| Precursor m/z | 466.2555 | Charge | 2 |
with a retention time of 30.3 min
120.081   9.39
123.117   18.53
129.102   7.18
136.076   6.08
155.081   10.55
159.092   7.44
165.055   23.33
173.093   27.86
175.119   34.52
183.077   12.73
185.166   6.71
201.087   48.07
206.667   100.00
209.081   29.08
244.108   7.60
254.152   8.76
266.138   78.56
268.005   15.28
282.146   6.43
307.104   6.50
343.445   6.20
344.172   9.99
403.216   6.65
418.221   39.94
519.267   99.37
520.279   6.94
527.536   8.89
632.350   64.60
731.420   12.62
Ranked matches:
- EAVLTGWR - near certain
Chemical formula: C42H66N12O12
Precursor mass error: +4.4 ppm
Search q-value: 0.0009
Matched peaks: 175.119 y1 | 418.221 y3 | 519.267 y4 | 632.350 y5 | 731.420 y6 | 201.087 b2 | 344.172 y2-17 | 183.077 b2-18 | 282.146 b3-18 | 173.093 a2 | 244.108 internal-GW | 159.092 imm W

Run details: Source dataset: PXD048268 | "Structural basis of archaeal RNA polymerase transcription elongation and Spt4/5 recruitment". Species sampled: Pyrococcus furiosus. Experimental condition: material: His-tag affinity eluate from cell lysate; genotype: His-tagged rpoD (RNA polymerase subunit D); treatment: pulldown bait: His-tagged RNA polymerase; time: 12 hours growth; medium: half-strength SME with yeast extract, peptone, pyruvate; setting: 95 °C, anaerobic. Proteolytic enzyme: trypsin. MS instrument: Q Exactive HF.